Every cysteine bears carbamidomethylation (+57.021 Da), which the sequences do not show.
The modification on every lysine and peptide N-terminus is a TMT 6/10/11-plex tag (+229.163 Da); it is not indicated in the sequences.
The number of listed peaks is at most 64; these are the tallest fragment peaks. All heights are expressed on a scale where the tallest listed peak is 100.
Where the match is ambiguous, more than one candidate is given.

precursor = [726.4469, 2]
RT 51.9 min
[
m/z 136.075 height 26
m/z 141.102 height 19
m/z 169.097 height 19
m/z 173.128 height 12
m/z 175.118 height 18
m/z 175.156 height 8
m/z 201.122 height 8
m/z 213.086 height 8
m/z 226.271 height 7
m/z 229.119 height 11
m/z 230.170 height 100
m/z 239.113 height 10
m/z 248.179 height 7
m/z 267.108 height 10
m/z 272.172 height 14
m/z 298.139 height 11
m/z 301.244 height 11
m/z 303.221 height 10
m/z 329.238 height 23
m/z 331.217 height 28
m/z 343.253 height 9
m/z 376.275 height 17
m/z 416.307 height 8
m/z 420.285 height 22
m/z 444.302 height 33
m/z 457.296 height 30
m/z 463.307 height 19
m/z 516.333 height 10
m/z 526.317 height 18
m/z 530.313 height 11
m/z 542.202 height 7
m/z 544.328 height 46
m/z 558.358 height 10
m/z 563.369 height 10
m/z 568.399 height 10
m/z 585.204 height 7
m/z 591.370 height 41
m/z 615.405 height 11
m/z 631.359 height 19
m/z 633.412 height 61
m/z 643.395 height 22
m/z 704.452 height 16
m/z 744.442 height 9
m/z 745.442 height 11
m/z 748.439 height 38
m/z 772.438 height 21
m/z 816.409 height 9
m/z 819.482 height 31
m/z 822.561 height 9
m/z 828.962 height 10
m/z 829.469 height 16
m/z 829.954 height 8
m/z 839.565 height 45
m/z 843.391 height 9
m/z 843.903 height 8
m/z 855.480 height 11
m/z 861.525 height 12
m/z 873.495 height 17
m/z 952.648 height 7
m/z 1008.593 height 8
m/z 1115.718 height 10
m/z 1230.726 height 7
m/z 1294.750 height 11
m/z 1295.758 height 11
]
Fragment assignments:
376.275 y1
463.307 y2
633.412 y4
748.439 y5
861.525 y6
1008.593 y7
331.217 b1
444.302 b2
591.370 b3
704.452 b4
819.482 b5
615.405 y4-H2O
303.221 a1
416.307 a2
563.369 a3
230.170 tag ion
Candidate peptides:
1. TLFIN[Deamidated]GISK - confident, 99%
Monoisotopic mass: 1450.8801 Da; Precursor mass error: -0.6 ppm; Explained intensity: 40%; Cleavages seen: 7 of 8; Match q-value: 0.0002; Protein: Mechanosensitive cation channel TMEM63B (TMEM63B, Q5T3F8); Order not shown by the fragments: G6-I7

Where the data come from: The sample originates from Homo sapiens. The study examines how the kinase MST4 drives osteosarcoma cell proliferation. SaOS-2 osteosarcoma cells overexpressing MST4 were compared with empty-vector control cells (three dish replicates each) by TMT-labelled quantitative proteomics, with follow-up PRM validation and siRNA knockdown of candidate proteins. Cell pellets lysed in SDT buffer, FASP trypsin digestion, TMT 6-plex labelling, high-pH reverse-phase fractionation, nanoLC C18 separation, Orbitrap data-dependent top10 HCD acquisition in positive mode. Experimental condition: strain: SaOS-2; material: osteosarcoma cells; tmt mix: MST4 overexpression and empty vector control, three replicates each. The proteins were cleaved with trypsin. Data were collected with HCD fragmentation on Orbitrap Fusion.